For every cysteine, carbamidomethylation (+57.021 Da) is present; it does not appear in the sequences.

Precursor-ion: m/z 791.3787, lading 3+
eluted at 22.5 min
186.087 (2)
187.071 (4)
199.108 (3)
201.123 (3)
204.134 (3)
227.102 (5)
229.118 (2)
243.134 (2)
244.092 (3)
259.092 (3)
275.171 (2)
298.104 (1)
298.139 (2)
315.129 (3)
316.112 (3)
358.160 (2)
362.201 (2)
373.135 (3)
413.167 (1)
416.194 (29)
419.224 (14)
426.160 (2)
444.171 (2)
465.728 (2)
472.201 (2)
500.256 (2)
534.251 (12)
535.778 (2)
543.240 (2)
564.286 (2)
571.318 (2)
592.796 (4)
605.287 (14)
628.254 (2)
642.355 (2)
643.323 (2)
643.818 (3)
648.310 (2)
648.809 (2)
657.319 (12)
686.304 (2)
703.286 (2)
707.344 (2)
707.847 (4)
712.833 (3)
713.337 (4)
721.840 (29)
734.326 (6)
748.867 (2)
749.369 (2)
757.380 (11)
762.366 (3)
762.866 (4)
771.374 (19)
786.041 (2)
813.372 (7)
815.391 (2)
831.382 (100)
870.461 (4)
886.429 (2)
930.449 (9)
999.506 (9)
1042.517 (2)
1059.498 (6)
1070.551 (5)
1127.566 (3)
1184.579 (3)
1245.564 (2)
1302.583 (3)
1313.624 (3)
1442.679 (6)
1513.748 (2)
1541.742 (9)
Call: KKGQEADLEAGGEEVPEAN[Deamidated]GSAGK [0.99]
Elemental formula: C97H158N28O41
Monoisotopic mass: 2371.1139 Da
Mass error: +0.1 ppm
Backbone bonds with an ion: 18 of 23
Taxon: Homo sapiens
Measured neutral mass: 2371.114 Da
Order taken from the database: K1-E5, G23-K24
Matched peaks: y2 204.13 | y3 275.17 | y4 362.20 | y5 419.22 | y6 534.25 | y7 605.29 | y8 734.33 | y9 831.38 | y9 2+ 416.19 | y10 930.45 | y10 2+ 465.73 | y11 1059.50 | y13 1245.56 | y14 1302.58 | b5 571.32 | b6 642.36 | b7 757.38 | b8 870.46 | b9 999.51 | b9 2+ 500.26 | b10 1070.55 | b10 2+ 535.78 | b11 1127.57 | b11 2+ 564.29 | b12 1184.58 | b12 2+ 592.80 | b13 1313.62 | b13 2+ 657.32 | b14 1442.68 | b14 2+ 721.84 | b15 1541.74 | b15 2+ 771.37 | y9-H2O 813.37 | b13-H2O 2+ 648.31 | b13-NH3 2+ 648.81 | b14-H2O 2+ 712.83 | b15-H2O 2+ 762.37 | b15-NH3 2+ 762.87 | a15 1513.75 | internal-GQ 186.09 | internal-AD 187.07 | internal-PE-CO 199.11 | internal-DL-CO 201.12 | internal-PE 227.10 | internal-DL 229.12 | internal-LE 243.13 | internal-GGE 244.09 | internal-EE 259.09 | internal-EAD-H2O 298.10 | internal-PEA 298.14 | internal-GQE 315.13 | internal-EAD 316.11 | internal-DLE 358.16 | internal-GGEE 373.14 | internal-PEAN[Deamidated] 413.17 | internal-QEAD 444.17 | b14-H2O 2+ M+1 713.34

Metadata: Material from Homo sapiens was analysed. The sample: strain: LoVo. The proteins had been digested by trypsin. Fragmentation technique: HCD.